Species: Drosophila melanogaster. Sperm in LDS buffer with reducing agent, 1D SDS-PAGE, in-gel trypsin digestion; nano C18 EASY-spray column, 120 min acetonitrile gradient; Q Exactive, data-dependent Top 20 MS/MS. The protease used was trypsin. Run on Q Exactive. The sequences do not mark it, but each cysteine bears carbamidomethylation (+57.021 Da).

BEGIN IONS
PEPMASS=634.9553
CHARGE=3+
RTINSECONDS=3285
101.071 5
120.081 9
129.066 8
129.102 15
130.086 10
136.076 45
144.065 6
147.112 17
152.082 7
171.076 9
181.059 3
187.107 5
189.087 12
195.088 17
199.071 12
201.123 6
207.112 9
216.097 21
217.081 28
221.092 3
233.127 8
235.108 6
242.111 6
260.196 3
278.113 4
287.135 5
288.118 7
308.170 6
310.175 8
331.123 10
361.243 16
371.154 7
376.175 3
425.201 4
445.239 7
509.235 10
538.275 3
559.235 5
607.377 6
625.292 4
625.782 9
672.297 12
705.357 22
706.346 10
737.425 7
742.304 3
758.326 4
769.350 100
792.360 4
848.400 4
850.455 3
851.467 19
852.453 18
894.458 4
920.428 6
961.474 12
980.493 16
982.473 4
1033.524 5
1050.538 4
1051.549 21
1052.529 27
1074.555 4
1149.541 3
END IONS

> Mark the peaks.
ion	m/z
y1 +K	147.112
y4 +TM[Oxidation]N	509.235
y5 +Y	672.297
y6 +P	769.350
y9 +GGV	982.473
b2 +TN	216.097
b3 +D	331.123
b5 +LD	559.235
b7 +AQ	758.326
y1-H2O	129.102
y1-NH3	130.086
y4-CH4SO	445.239
y6-CH4SO	705.357
y6-H2O²⁺	376.175
b2-NH3	199.071
int YGG	278.113
immonium Q	101.071
immonium Y	136.076

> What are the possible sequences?
TNDLDAQYGGVPYTM[Oxidation]NK
How sure: 0.99